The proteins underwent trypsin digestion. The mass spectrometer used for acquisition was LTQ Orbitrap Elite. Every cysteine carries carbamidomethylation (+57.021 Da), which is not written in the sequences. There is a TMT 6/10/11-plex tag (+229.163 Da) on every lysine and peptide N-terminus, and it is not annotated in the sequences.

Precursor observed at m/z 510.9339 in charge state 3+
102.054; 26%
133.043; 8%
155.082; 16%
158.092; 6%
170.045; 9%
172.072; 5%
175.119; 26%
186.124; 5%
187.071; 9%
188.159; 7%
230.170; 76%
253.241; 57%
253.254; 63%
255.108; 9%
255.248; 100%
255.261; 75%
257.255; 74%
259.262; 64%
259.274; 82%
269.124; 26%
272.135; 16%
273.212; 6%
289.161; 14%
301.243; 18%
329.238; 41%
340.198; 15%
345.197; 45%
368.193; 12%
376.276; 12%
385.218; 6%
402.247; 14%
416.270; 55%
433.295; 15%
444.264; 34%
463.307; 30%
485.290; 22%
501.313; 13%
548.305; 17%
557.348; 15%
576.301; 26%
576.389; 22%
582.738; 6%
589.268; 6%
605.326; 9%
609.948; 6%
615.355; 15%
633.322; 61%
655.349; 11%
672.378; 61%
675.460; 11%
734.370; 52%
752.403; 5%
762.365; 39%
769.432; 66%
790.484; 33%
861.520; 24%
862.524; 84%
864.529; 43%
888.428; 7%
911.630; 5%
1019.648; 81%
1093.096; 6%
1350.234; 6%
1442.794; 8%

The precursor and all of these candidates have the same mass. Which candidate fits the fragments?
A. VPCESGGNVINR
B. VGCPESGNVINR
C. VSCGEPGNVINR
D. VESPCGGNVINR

The answer is C, VSCGEPGNVINR. Matching the b and y ions to the spectrum gives 7 for A, 7 for B, 13 for C and 7 for D.

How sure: high
Peaks accounted for: Imm-E at 102.054 | Imm-C(cam) at 133.043 | y1-NH3+ at 158.092 | y1+ at 175.119 | cleaved tag at 230.170 | internal PGN at 269.124 | y2-NH3+ at 272.135 | y2+ at 289.161 | a1+ at 301.243 | b1+ at 329.238 | internal PGNV at 368.193 | y7++ at 385.218 | y3+ at 402.247 | b2+ at 416.270 | y4+ at 501.313 | a3+ at 548.305 | b3+ at 576.301 | a4+ at 605.326 | y5+ at 615.355 | b4+ at 633.322 | y6-NH3+ at 655.349 | y6+ at 672.378 | a5+ at 734.370 | y7-NH3+ at 752.403 | b5+ at 762.365 | y7+ at 769.432